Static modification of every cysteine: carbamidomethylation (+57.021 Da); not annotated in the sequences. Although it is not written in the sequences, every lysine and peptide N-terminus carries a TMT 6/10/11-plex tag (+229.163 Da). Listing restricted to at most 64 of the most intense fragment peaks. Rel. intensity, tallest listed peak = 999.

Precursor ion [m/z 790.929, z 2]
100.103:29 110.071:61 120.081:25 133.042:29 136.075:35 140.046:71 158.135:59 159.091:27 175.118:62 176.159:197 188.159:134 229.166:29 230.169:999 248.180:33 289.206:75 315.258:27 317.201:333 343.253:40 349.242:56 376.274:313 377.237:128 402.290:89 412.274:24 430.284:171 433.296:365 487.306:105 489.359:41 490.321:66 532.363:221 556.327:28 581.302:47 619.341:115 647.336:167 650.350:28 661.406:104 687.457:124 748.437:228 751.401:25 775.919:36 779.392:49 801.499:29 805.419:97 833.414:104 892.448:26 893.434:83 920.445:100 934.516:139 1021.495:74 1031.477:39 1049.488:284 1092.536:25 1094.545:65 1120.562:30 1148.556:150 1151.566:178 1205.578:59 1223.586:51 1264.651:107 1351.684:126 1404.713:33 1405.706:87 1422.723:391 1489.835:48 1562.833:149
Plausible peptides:
1) SLGCWSEVGK - firm
Modified residues: only the fixed ones
Elemental formula: C64[13C]8H115N15[15N]2O20S
Monoisotopic mass: 1579.8434 Da
Matched intensity: 66%
Bond coverage: 9 of 9
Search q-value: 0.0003
Source protein: Metalloendopeptidase (NEMVEDRAFT_v1g109423, A7S8W2)
Observed mass: 1579.843 Da
Residues whose order the peaks leave open: none
Peak annotations:
133.042 → imm. C(cam)
159.091 → imm. W
230.169 → tag ion
289.206 → a1
317.201 → b1
376.274 → y1
402.290 → a2
412.274 → b2-H2O
430.284 → b2
433.296 → y2
487.306 → b3
532.363 → y3
619.341 → a4
647.336 → b4
661.406 → y4
748.437 → y5
805.419 → a5
833.414 → b5
892.448 → a6
920.445 → b6
934.516 → y6
1021.495 → a7
1031.477 → b7-H2O
1049.488 → b7
1094.545 → y7
1120.562 → a8
1148.556 → b8
1151.566 → y8
1205.578 → b9
1264.651 → y9

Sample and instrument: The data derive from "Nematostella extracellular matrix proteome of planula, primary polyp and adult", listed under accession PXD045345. The analysed material came from Nematostella vectensis. Recorded for this sample: material: decellularized mesoglea (extracellular matrix). Proteins were cut into peptides with trypsin. The instrument was Q Exactive.